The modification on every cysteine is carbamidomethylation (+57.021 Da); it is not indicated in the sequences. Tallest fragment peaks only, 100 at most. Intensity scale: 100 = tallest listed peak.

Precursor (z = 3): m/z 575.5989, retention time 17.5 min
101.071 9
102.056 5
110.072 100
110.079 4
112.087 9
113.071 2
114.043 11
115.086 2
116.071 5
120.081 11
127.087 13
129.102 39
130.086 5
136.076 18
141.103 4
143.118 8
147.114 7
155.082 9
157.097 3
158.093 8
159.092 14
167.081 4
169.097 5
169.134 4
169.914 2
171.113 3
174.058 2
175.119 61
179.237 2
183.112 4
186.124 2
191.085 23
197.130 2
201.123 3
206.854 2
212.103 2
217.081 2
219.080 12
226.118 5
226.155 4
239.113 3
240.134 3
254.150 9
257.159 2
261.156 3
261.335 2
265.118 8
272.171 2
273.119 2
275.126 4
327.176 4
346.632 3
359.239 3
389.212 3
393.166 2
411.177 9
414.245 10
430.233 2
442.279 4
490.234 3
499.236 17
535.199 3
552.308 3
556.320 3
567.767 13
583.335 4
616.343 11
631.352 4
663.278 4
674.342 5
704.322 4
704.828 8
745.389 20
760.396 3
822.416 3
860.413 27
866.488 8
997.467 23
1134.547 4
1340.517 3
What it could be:
  M(ox)AVSWHHDENLVDR	0.99
PTMs: oxidation on M1
Molecular formula: C73H109N23O24S
Calculated monoisotopic mass: 1723.7737 Da
Precursor error: +0.7 ppm
Explained intensity: 59%
Bond coverage: 9 of 13
Protein match: Alpha-ketoglutarate-dependent dioxygenase FTO (FTO, Q9C0B1)
Measured neutral mass: 1723.775 Da
Order taken from the database: M1-A2, S4-W5, N10-L11, V12-D13
Assignments: E immonium = 102.056; H immonium = 110.072; R-NH3 immonium = 112.087; int AV-CO = 143.118; b2-CH4SO = 155.082; y1-NH3 = 158.093; W immonium = 159.092; int AV = 171.113; y1 = 175.119; a2 = 191.085; b2 = 219.080; b3-CH4SO = 254.150; y2-NH3 = 273.119; int HH = 275.126; y3 = 389.212; int SWH-H2O = 393.166; int SWH = 411.177; y8-H2O++ = 490.234; y8++ = 499.236; y9++ = 567.767; y5 = 616.343; y11++ = 704.322; y6 = 745.389; y7 = 860.413; y8 = 997.467; y9 = 1134.547

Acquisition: The sample comes from Homo sapiens. The sample: strain: HUVEC (primary human umbilical vein endothelial cells); material: endothelial cells; treatment: interleukin 1-beta; extract: cytoplasmic fraction; method: Q Exactive, data-dependent acquisition, label-free. Digested with trypsin. The data were collected using HCD fragmentation.